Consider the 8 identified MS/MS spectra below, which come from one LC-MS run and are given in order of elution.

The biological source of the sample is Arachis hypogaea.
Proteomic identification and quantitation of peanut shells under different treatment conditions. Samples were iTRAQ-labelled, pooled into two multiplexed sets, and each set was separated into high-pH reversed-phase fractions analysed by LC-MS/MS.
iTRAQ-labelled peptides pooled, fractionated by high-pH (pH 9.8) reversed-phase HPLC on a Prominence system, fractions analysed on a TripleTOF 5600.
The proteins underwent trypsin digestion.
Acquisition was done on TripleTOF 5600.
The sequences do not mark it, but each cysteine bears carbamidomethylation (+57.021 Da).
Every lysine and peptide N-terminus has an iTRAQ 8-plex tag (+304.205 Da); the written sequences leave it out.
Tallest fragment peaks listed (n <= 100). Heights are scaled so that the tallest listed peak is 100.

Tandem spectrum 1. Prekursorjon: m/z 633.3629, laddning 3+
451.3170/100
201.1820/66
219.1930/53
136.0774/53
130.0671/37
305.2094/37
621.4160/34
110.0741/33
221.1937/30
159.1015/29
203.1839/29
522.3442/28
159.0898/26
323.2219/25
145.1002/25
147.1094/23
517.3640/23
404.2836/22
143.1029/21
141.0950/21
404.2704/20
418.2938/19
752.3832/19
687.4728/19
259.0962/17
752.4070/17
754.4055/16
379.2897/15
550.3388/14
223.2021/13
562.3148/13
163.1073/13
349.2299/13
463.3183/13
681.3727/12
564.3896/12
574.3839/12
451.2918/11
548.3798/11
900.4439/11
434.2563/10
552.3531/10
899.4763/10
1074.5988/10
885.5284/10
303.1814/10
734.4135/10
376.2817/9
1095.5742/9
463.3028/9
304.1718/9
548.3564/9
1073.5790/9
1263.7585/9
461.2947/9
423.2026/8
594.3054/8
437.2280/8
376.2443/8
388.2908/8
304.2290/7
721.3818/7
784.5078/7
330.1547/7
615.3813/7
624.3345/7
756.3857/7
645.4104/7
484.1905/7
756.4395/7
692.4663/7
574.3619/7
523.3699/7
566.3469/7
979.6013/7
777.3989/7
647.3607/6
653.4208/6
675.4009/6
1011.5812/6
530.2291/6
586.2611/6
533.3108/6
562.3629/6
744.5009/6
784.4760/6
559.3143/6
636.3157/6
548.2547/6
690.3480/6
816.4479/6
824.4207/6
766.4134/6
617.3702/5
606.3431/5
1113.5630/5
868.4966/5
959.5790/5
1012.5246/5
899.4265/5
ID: VIGIGTNDMGIAK via the M+1 peak (85%); something unlisted (15%)
Bond coverage: 9 of 12
Identified fragments: {"451.3170": "y1", "692.4663": "y4", "404.2836": "b1", "517.3640": "b2", "574.3839": "b3", "687.4728": "b4", "744.5009": "b5", "959.5790": "b7", "1074.5988": "b8", "376.2817": "a1", "305.2094": "intact tag"}

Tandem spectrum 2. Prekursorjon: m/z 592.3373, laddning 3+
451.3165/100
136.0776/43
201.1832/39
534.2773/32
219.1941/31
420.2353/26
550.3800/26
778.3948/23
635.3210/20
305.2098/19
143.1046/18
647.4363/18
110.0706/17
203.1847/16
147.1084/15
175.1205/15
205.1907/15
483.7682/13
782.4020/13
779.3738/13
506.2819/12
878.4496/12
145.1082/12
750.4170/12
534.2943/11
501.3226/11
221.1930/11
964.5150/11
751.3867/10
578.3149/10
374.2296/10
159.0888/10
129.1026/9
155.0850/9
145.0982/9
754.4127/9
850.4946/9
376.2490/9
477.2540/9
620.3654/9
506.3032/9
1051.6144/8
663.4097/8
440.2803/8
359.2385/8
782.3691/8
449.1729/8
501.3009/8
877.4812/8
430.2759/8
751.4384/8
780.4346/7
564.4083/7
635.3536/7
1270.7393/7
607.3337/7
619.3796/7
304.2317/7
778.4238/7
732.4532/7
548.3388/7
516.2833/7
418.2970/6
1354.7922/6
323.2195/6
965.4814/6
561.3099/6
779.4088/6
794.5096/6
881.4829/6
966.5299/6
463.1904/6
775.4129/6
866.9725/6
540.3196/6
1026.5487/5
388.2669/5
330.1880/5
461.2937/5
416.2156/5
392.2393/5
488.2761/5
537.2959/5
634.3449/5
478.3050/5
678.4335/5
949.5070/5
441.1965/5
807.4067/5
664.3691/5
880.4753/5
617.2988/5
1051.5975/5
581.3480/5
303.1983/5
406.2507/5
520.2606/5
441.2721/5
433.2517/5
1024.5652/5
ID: DGGPFVFAQVK via the M+2 peak (99%)
Bond coverage: 7 of 10
Identified fragments: {"451.3165": "y1", "550.3800": "y2", "678.4335": "y3", "620.3654": "y8^2", "420.2353": "b1", "477.2540": "b2", "534.2773": "b3", "778.3948": "b5", "732.4532": "y4-NH3", "392.2393": "a1", "506.2819": "a3", "305.2098": "intact tag"}

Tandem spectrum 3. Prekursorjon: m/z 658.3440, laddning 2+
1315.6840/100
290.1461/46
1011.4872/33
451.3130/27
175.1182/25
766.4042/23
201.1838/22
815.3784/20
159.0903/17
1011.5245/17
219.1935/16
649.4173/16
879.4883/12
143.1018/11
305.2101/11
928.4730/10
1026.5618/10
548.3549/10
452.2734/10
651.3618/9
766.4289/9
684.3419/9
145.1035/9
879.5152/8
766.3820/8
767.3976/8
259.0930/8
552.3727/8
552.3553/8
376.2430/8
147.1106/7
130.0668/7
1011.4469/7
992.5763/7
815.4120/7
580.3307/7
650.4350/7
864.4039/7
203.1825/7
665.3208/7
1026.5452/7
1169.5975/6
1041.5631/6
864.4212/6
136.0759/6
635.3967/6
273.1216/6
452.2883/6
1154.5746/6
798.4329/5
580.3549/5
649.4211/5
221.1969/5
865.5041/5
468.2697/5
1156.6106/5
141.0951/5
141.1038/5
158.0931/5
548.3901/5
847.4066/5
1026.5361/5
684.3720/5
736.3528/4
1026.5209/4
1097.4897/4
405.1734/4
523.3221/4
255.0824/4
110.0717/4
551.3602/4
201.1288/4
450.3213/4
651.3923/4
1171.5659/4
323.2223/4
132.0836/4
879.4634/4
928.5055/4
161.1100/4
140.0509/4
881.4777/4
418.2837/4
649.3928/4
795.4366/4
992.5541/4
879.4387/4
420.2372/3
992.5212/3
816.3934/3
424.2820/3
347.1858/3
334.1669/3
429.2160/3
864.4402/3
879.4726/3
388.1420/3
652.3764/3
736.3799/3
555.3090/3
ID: FQAFLN(+0.98)DR (99%)
Error: -10.7 ppm
Bond coverage: 7 of 7
Identified fragments: {"175.1182": "y1", "290.1461": "y2", "405.1734": "y3", "665.3208": "y5", "736.3528": "y6", "864.4212": "y7", "452.2883": "b1", "580.3307": "b2", "798.4329": "b4", "1026.5618": "b6", "158.0931": "y1-NH3", "273.1216": "y2-NH3", "388.1420": "y3-NH3", "847.4066": "y7-NH3", "424.2820": "a1", "552.3553": "a2", "1315.6840": "precursor", "305.2101": "intact tag"}

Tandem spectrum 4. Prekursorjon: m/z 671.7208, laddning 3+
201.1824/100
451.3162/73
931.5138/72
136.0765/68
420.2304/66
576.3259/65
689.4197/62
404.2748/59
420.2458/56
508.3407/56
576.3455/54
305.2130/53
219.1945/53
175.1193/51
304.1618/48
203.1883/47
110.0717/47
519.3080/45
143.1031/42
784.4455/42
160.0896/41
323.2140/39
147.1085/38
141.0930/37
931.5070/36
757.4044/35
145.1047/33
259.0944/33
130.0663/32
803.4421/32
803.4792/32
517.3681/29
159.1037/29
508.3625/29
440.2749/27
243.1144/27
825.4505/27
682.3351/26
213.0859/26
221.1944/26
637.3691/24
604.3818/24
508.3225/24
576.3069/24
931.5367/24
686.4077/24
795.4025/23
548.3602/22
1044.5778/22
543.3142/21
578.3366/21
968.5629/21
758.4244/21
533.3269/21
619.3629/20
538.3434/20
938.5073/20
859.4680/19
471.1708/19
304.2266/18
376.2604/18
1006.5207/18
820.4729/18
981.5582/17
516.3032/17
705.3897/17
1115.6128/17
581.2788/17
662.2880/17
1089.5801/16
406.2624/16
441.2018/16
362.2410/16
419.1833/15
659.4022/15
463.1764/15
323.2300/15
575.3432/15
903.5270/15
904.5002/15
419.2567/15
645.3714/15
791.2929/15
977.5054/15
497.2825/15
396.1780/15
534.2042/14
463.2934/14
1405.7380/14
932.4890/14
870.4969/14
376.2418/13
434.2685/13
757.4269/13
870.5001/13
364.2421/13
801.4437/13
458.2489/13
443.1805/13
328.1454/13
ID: DVGLNQIALFEGK via the M+1 peak (99%)
Bond coverage: 10 of 12
Identified fragments: {"451.3162": "y1", "508.3407": "y2", "784.4455": "y4", "968.5629": "y6", "420.2458": "b1", "519.3080": "b2", "576.3259": "b3", "689.4197": "b4", "803.4421": "b5", "931.5138": "b6", "619.3629": "y3-H2O", "305.2130": "intact tag"}

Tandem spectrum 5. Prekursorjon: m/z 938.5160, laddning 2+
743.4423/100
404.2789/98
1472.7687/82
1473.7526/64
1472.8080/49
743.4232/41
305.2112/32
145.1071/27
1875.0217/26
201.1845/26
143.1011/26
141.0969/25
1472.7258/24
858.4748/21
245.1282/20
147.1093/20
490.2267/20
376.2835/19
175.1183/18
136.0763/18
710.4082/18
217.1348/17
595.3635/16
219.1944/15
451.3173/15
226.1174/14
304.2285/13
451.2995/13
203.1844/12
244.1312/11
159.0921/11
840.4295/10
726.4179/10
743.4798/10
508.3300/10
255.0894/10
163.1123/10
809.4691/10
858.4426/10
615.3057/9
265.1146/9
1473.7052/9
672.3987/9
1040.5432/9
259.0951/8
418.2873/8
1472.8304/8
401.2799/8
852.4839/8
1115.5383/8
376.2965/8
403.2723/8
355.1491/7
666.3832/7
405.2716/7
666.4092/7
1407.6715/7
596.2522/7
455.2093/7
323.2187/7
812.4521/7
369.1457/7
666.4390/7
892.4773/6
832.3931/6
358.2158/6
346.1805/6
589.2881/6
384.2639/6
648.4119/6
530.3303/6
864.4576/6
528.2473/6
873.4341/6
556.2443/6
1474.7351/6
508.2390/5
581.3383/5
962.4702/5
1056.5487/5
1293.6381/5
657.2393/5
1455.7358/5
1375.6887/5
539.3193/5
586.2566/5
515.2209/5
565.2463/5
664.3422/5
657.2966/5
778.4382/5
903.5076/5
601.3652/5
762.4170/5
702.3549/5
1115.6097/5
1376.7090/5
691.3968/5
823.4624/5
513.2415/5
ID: VPFIQEN(+0.98)AAAELLR (99%)
Error: -12.5 ppm
Bond coverage: 9 of 13
Identified fragments: {"175.1183": "y1", "401.2799": "y3", "530.3303": "y4", "601.3652": "y5", "672.3987": "y6", "743.4423": "y7", "858.4748": "y8", "1472.7687": "y13", "404.2789": "b1", "648.4119": "b3", "384.2639": "y3-NH3", "726.4179": "y7-NH3", "1455.7358": "y13-NH3", "743.4798": "b4-H2O", "1115.6097": "b7-H2O", "376.2835": "a1", "305.2112": "intact tag"}

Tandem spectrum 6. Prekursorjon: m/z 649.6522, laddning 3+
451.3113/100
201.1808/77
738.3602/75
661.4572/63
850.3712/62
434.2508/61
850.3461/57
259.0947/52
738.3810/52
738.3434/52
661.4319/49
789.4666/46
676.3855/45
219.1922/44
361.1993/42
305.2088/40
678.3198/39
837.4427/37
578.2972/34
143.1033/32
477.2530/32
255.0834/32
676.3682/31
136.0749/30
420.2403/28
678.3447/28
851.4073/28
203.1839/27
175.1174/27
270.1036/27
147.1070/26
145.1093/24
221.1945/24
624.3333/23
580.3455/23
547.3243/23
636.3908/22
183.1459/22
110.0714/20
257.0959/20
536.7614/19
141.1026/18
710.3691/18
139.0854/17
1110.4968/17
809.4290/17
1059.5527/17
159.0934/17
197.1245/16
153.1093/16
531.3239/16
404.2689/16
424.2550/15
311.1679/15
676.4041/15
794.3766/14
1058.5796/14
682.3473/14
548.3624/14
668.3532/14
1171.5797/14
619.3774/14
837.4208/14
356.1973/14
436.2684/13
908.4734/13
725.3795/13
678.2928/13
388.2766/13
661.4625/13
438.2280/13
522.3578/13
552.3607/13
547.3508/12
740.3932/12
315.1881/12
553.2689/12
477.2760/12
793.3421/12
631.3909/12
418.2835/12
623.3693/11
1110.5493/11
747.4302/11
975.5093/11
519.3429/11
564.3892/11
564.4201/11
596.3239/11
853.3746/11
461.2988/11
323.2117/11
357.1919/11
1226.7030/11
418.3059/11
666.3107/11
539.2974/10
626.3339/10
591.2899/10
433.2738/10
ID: N(+0.98)GFNVFLGN(+0.98)STEWR (99%)
Error: -6.6 ppm
Bond coverage: 11 of 13
Identified fragments: {"175.1174": "y1", "361.1993": "y2", "591.2899": "y4", "678.3198": "y5", "793.3421": "y6", "850.3712": "y7", "420.2403": "b1", "477.2530": "b2", "624.3333": "b3", "738.3810": "b4", "837.4427": "b5", "596.3239": "a3", "159.0934": "immonium W"}

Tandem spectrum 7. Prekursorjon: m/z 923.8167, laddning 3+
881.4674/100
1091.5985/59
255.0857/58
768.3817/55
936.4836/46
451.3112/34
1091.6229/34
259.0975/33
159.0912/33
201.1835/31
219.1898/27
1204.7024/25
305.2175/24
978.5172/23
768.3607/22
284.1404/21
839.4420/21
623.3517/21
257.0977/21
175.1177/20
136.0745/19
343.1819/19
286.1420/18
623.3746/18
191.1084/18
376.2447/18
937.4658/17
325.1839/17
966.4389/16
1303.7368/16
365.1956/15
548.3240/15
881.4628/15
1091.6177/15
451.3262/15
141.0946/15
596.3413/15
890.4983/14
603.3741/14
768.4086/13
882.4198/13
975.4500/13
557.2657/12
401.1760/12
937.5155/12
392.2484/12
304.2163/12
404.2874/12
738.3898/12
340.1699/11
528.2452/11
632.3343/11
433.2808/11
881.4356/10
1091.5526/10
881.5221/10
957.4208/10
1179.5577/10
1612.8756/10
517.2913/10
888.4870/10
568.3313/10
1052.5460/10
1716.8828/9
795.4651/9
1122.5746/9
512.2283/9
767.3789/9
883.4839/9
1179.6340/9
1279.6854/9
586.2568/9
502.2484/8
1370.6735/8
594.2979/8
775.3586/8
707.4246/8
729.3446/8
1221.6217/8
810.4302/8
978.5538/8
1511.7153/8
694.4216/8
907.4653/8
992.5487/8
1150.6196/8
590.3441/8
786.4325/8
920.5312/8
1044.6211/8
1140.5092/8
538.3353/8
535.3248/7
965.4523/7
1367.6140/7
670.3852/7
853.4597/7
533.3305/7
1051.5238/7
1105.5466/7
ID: AGYGDLPIIVGEVGWPTDGDK via the M+2 peak (99%)
Bond coverage: 14 of 20
Identified fragments: {"451.3112": "y1", "623.3746": "y3", "738.3898": "y4", "839.4420": "y5", "936.4836": "y6", "1122.5746": "y7", "376.2447": "b1", "596.3413": "b3", "768.3817": "b5", "881.4674": "b6", "978.5172": "b7", "1091.5985": "b8", "1204.7024": "b9", "1303.7368": "b10", "548.3240": "y2-H2O", "1105.5466": "y7-NH3", "568.3313": "a3", "136.0745": "immonium Y", "159.0912": "immonium W"}

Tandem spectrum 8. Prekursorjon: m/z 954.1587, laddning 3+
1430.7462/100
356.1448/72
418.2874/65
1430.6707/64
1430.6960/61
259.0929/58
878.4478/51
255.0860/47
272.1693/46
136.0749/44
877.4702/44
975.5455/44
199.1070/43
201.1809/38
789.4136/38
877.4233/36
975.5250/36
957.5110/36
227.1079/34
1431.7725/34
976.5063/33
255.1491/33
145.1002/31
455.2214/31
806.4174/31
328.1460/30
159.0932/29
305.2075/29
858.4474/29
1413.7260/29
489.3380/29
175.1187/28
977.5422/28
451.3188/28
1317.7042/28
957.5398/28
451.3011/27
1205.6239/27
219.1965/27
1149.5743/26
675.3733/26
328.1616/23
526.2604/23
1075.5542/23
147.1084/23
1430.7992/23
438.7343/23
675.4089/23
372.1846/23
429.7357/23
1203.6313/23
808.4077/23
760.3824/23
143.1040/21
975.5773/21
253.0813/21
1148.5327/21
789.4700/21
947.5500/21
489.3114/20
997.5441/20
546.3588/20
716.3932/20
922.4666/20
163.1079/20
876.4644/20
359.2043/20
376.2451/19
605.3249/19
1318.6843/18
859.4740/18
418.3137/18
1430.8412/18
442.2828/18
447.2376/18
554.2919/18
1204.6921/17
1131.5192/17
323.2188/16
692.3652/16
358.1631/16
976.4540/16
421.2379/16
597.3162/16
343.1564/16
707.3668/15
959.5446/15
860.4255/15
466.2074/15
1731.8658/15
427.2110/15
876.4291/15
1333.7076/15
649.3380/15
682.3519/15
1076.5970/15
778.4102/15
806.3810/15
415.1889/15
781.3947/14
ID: LAGENSVIDNLPEEVVANSYGLPR (99%)
Error: -13.2 ppm
Bond coverage: 14 of 23
Identified fragments: {"175.1187": "y1", "272.1693": "y2", "442.2828": "y4", "692.3652": "y6", "806.4174": "y7", "976.5063": "y9", "1430.7462": "y13", "489.3380": "b2", "546.3588": "b3", "675.4089": "b4", "876.4644": "b6", "975.5455": "b7", "1203.6313": "b9", "1317.7042": "b10", "1430.7992": "b11", "255.1491": "y2-NH3", "860.4255": "y8-NH3", "707.3668": "y13-NH3^2", "878.4478": "y16-NH3^2", "1149.5743": "y21-NH3^2", "858.4474": "b6-H2O", "957.5398": "b7-H2O", "1413.7260": "b11-NH3", "947.5500": "a7", "356.1448": "internal-PEE", "358.1631": "internal-EEV", "136.0749": "immonium Y"}